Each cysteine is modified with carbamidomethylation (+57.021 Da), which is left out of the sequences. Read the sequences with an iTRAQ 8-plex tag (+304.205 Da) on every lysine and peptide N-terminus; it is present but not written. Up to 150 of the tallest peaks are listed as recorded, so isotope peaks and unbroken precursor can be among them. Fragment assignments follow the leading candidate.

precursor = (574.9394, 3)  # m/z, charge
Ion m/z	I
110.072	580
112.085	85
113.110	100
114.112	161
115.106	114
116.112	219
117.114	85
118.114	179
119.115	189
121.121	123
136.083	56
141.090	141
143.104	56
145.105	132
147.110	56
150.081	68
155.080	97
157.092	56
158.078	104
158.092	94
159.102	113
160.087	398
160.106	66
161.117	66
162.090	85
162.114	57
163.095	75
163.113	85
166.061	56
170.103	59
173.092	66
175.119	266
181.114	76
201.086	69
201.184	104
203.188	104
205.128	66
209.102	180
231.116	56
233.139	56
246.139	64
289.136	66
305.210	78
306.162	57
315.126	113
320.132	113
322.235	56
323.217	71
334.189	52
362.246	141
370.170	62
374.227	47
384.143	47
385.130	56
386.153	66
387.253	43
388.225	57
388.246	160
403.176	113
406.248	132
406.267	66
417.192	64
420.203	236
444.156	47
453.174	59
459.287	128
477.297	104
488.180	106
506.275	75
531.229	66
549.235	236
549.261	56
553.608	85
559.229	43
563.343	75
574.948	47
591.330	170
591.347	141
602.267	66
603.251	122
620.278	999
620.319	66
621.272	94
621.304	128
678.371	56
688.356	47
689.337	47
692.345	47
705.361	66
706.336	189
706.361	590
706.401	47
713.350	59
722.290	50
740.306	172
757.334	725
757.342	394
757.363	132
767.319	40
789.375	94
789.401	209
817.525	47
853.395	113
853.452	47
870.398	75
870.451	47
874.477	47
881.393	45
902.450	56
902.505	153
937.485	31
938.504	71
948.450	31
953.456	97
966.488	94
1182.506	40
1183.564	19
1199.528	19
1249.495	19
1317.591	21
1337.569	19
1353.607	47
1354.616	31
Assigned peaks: 175.119 = y(1), 306.162 = y(2), 420.203 = y(3), 549.235 = y(4), 620.278 = y(5), 757.342 = y(6), 1317.591 = y(11), 406.267 = b(1), 477.297 = b(2), 591.347 = b(3), 706.361 = b(4), 853.395 = b(5), 966.488 = b(6), 158.092 = y(1)-NH3, 289.136 = y(2)-NH3, 403.176 = y(3)-NH3, 531.229 = y(4)-H2O, 602.267 = y(5)-H2O, 603.251 = y(5)-NH3, 740.306 = y(6)-NH3, 370.170 = y(6)-H2O^2, 953.456 = y(8)-CH4SO, 459.287 = b(2)-H2O, 688.356 = b(4)-H2O, 689.337 = b(4)-NH3, 789.401 = b(5)-CH4SO, 563.343 = a(3), 678.371 = a(4), 553.608 = p-CH4SO^3, 574.948 = p^3, 173.092 = int. AE-CO, 201.086 = int. AE, 209.102 = int. HA, 110.072 = immonium H, 305.210 = tag ion, 113.110 = tag reporter, 114.112 = tag reporter, 115.106 = tag reporter, 116.112 = tag reporter, 117.114 = tag reporter, 118.114 = tag reporter, 119.115 = tag reporter, 121.121 = tag reporter
Proposed sequence: TANDM[+15.9949]IHAENMR
Match confidence: 0.99
Mods: oxidation on M5
Monoisotopic mass: 1721.8132 Da
Share of listed intensity explained: 51%
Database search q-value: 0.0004
Taxon: Mus musculus
Stretches of unproven order: none

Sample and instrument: Sample organism: Mus musculus. The sample: material: cultured fibroblast cells; time: 24 h treatment; medium: DMEM with 10% fetal bovine serum; mixed in run: normal NIH-3T3 and Ras-transformed NIH-3T3 cells treated with vehicle (DMSO), geldanamycin, PU-H71 or pochoxime A. Digestion: trypsin. The instrument used was TripleTOF 5600.